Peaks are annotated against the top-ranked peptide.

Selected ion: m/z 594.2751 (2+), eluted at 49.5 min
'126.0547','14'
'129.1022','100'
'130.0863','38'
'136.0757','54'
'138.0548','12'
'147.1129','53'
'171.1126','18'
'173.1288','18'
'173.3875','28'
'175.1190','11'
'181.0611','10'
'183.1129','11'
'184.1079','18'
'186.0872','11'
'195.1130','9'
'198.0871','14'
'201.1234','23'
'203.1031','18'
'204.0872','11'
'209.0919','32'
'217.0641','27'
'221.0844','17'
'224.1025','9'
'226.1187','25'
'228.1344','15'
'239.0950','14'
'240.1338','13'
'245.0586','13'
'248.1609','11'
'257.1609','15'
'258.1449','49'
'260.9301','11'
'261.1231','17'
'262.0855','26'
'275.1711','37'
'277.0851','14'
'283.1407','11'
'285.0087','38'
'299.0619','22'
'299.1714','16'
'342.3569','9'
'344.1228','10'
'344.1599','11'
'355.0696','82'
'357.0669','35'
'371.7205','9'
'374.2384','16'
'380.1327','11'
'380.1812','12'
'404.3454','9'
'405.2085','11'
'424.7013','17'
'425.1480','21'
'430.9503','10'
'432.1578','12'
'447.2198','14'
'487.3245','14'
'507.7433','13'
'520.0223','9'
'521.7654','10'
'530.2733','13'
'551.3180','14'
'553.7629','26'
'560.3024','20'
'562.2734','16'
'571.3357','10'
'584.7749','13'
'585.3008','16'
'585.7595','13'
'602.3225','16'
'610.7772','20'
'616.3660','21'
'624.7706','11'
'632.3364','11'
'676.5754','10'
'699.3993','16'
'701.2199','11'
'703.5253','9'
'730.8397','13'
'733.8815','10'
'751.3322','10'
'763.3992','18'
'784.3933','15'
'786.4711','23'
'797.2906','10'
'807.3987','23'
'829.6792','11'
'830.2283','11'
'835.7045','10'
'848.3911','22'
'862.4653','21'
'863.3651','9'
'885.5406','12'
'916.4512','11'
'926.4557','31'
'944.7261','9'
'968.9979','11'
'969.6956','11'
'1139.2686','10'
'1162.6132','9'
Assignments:
* 147.1129 = y1 +K
* 275.1711 = y2 +Q
* 374.2384 = y3 +V
* 487.3245 = y4 +L
* 616.3660 = y5 +E
* 763.3992 = y6 +M(ox)
* 926.4557 = y7 +Y
* 262.0855 = b2 +M(ox)N
* 425.1480 = b3 +Y
* 701.2199 = b5 +M(ox)E
* 129.1022 = y1-H2O
* 130.0863 = y1-NH3
* 257.1609 = y2-H2O
* 258.1449 = y2-NH3
* 699.3993 = y6-CH4SO
* 862.4653 = y7-CH4SO
* 198.0871 = b2-CH4SO
* 245.0586 = b2-NH3
* 797.2906 = b6-NH3
* 562.2734 = precursor-CH4SO²⁺
* 585.7595 = precursor-NH3²⁺
* 136.0757 = imm Y
Proposed peptide: M(ox)NYM(ox)ELVQK (0.99)
Formula: C50H82N12O17S2; Monoisotopic mass: 1186.5362 Da; Mass error: -0.5 ppm; Explained intensity: 33%; Bonds covered: 7 of 8; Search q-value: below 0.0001; Order not fixed by the main ion series: M1-N2
Likely interfering peptide: NKPTYAPHADSGNHVIIINADK/4 at m/z 594.56, with y4 447.2198, y5 560.3024, y7 786.4711, y8 885.5406

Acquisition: Experimental condition: organism: human gut microbiota; material: fecal microbes (stool). Digestion was done with trypsin. Instrument: Orbitrap Fusion (fragmentation by HCD).